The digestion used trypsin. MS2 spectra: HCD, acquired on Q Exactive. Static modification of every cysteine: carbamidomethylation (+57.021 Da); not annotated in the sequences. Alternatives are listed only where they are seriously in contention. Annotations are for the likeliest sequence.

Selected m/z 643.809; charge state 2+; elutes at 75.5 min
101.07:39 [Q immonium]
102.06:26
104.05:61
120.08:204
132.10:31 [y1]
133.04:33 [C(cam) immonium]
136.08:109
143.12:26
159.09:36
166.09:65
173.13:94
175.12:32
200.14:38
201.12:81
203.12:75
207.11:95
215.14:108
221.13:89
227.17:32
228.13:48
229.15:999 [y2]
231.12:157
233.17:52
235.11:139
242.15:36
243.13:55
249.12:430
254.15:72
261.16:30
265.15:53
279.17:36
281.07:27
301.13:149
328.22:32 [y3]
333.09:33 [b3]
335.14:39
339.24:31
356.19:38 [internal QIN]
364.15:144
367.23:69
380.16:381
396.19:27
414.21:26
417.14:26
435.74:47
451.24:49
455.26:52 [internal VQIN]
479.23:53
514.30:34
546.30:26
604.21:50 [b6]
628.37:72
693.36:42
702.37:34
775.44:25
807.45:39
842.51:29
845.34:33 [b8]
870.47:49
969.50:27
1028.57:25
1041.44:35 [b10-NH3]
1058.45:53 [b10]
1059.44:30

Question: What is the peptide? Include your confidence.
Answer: GDCDGVQINVPI
Conf.: 99%

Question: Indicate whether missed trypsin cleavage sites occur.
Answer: Missed cleavages: none.

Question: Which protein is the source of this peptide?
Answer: Integrin beta-2 (ITGB2, P05107), residues 398 to 409.